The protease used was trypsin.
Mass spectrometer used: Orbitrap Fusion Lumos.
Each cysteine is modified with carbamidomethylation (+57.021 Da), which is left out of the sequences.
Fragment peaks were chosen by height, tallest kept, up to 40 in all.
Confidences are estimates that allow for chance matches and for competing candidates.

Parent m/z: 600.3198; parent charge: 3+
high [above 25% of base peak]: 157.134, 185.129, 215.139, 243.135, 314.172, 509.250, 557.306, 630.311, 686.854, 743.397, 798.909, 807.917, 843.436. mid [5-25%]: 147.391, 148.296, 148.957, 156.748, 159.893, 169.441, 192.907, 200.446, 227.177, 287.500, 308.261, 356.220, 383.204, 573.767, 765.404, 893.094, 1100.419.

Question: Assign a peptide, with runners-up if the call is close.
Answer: LAELLLEHDAHPNAAGK (very high, 99%)

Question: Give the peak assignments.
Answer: {"557.306": "y(6)", "185.129": "b(2)", "314.172": "b(3)", "157.134": "a(2)", "630.311": "y(12)²⁺", "686.854": "y(13)²⁺", "843.436": "y(16)²⁺", "743.397": "y(14)²⁺", "509.250": "y(10)²⁺", "807.917": "y(15)²⁺", "798.909": "y(15)-H2O²⁺", "243.135": "EL internal", "215.139": "EL-CO internal", "356.220": "ELL internal", "765.404": "y(8)", "383.204": "y(8)²⁺", "573.767": "y(11)²⁺", "227.177": "LL internal"}